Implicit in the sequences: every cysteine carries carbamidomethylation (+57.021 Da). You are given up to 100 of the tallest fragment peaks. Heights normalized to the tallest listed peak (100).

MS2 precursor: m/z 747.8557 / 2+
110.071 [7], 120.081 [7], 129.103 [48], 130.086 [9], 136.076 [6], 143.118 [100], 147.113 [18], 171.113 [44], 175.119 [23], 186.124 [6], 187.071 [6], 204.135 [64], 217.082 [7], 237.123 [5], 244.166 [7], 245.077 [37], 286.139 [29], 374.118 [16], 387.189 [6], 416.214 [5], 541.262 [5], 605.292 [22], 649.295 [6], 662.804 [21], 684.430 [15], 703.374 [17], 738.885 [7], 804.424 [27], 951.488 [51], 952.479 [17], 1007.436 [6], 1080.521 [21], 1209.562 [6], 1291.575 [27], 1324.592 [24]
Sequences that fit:
* GIDEEFTVREDGK 99%
Mods: none
Theoretical neutral mass: 1493.6998 Da
Precursor error: -2.0 ppm
Backbone bonds with an ion: 8 of 12
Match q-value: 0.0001
Protein match: D-lysine 5,6-aminomutase, alpha subunit (kamD, Q1D462)
Observed mass: 1493.697 Da
Residues whose order the peaks leave open: G1-I2, V8-D11
Assigned peaks: 143.118 (a2); 204.135 (y2); 951.488 (y8); 129.103 (y1-H2O); 171.113 (b2); 245.077 (int(DE)); 286.139 (b3); 804.424 (y7); 1291.575 (b11); 1324.592 (y11); 605.292 (y10^2); 1080.521 (y9); 662.804 (y11^2); 147.113 (y1); 703.374 (y6); 374.118 (int(DEE)); 130.086 (y1-NH3); 217.082 (int(DE-CO)); 120.081 (imm(F)); 1209.562 (y10); 186.124 (y2-H2O)

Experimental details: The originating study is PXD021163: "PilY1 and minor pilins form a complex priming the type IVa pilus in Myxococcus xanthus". The biological material was derived from Myxococcus xanthus DK 1622. The sample: strain: DK1622 derivative. Proteins were cut into peptides with trypsin. Acquired on Q Exactive.